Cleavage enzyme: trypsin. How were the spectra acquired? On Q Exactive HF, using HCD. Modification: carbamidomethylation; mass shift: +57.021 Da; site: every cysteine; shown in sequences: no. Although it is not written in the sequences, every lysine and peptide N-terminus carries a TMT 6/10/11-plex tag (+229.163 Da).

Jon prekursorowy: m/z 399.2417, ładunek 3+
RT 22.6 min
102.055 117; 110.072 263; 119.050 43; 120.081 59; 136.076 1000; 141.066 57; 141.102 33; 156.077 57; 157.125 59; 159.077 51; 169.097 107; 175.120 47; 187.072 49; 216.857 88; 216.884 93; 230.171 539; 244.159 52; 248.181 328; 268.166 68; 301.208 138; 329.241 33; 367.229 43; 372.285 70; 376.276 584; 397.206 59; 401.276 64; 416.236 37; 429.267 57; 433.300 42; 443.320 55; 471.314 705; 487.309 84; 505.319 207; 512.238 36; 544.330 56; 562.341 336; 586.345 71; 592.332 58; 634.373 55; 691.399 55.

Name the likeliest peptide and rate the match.
1. AVAYGEK [very high, 98%]

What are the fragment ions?
136.076: imm. Y, 471.314: b3, 376.276: y1, 230.171: intact tag, 562.341: y3, 505.319: y2, 301.208: b1, 102.055: imm. E, 487.309: y2-H2O, 372.285: a2, 544.330: y3-H2O, 443.320: a3, 634.373: b4, 691.399: b5, 244.159: y2-H2O++, 159.077: GE-CO internal, 187.072: GE internal

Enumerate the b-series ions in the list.
b1, b3, b4 and b5.

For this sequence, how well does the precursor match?
Error +1.5 ppm vs. calculated m/z 399.2411.

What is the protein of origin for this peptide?
Sialate O-acetylesterase (Siae, P82450), residues 421 to 427.